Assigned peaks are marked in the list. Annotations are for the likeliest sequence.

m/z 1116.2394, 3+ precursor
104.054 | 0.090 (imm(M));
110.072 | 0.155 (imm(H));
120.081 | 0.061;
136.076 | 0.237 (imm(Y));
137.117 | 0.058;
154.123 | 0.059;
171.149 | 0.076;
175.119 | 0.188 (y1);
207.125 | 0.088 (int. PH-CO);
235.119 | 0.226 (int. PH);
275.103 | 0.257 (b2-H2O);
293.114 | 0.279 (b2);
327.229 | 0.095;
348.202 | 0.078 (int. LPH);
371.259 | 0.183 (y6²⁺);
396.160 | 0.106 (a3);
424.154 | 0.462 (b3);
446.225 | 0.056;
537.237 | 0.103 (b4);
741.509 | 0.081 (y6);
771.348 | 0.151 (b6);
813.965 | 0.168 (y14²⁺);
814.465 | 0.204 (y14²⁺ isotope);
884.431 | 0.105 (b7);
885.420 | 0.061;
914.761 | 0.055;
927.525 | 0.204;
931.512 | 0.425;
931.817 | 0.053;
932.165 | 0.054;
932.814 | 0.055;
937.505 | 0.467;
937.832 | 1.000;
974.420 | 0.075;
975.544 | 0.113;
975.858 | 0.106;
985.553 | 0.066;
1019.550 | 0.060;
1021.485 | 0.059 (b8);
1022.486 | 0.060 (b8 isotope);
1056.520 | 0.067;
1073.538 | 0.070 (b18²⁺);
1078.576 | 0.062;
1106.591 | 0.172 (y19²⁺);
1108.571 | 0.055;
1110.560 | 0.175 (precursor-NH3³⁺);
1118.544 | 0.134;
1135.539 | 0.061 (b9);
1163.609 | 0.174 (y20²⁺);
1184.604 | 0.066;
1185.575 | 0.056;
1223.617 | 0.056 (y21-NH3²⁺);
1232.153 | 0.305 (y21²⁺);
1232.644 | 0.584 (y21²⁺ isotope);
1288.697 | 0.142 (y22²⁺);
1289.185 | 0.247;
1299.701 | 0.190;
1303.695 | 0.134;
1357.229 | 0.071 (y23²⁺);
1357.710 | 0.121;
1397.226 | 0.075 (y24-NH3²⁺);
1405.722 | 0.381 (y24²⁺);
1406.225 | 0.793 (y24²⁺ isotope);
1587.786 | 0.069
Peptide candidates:
1. [Acetyl]-SYMLPHLHNGWQVDQAILSEEDRVVVIR | 0.90
PTMs: acetylation on the N-terminus | Precursor error: +1.1 ppm | Backbone bonds with an ion: 12 of 27 | Protein match: Thioredoxin-like protein 4A (TXNL4A, P83876) | Residues: 2-29 | Observed mass: 3345.696 Da

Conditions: Taxon: Homo sapiens. Sample conditions: material: cultured cells; method: SILAC triplex (light, medium, heavy), Q Exactive HCD DDA; mixed cell types: embryonic stem cells, embryonic stem cell-derived MSC, bone marrow-derived MSC; extract: nuclear protein fraction; fraction: 3. For digestion, trypsin was used. The method of fragmentation was HCD.